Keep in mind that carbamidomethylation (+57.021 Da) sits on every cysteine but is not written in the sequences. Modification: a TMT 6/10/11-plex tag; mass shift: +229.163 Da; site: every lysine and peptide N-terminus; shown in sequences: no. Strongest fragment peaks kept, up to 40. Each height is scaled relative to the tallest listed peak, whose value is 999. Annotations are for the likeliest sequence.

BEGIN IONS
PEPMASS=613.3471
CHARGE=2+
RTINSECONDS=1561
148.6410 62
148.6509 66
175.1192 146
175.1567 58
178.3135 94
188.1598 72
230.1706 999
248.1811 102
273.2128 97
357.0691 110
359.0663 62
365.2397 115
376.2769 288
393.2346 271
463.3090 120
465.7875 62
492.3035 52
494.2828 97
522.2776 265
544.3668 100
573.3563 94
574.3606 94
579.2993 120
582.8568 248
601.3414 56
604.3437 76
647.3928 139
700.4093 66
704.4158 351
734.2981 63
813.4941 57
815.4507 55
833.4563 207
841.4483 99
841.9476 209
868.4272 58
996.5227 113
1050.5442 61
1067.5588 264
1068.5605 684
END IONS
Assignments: y1 +K = 376.2769, y2 +S = 463.3090, y4 +PS = 647.3928, y5 +G = 704.4158, y6 +E = 833.4563, b1 +Y = 393.2346, b2 +E = 522.2776, b3 +G = 579.2993, y6-18 = 815.4507, a1 = 365.2397, a2 = 494.2828, parent-18^2 = 604.3437, cleaved tag = 230.1706
Call: YEGPSSK (0.98)
Modified residues: only the fixed ones
Formula: C49[13C]8H90N10[15N]2O17
Error: +3.3 ppm
Intensity explained: 49%
Cleavages seen: 5 of 6
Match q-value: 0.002
Measured neutral mass: 1224.680 Da
Order taken from the database: P4-S5

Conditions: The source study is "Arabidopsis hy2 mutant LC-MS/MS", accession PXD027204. The biological material was derived from Arabidopsis thaliana. Sample details: strain: Col-4; material: seedlings; genotype: wild type; medium: half-strength Murashige and Skoog, 1% sucrose, agar; fraction: 5. The protease here was trypsin. Spectra were recorded on Orbitrap Fusion Lumos using HCD fragmentation.